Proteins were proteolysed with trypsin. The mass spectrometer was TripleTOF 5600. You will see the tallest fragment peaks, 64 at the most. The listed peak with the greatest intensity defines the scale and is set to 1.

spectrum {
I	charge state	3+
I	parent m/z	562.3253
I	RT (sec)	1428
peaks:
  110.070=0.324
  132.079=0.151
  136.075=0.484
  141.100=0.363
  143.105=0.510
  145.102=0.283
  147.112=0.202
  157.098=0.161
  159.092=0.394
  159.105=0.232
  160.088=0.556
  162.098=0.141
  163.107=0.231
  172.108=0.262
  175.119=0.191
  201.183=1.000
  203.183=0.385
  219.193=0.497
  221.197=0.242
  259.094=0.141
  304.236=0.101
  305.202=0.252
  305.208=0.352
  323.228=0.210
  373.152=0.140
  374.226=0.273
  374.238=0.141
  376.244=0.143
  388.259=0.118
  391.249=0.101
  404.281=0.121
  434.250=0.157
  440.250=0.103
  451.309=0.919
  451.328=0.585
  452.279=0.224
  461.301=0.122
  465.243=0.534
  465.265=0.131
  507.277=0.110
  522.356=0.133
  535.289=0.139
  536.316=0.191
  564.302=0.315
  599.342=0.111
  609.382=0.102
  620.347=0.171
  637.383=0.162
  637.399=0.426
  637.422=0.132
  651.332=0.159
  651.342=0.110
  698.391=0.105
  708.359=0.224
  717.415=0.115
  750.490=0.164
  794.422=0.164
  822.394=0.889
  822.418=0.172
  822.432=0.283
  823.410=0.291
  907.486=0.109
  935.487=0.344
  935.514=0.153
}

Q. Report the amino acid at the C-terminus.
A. Lysine, i.e. K.

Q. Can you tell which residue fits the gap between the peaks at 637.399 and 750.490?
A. Gap 113.091: leucine or isoleucine (L/I), residue mass 113.084.

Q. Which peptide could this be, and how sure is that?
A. [+304.2054]-C[+57.0215]VSGNLLWK[+304.2054] (0.99)

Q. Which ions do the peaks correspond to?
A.
  451.309 y1
  637.399 y2
  750.490 y3
  465.243 b1
  564.302 b2
  651.342 b3
  708.359 b4
  822.418 b5
  935.487 b6
  536.316 a2
  159.092 W immonium

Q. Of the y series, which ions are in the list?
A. y1, y2 and y3.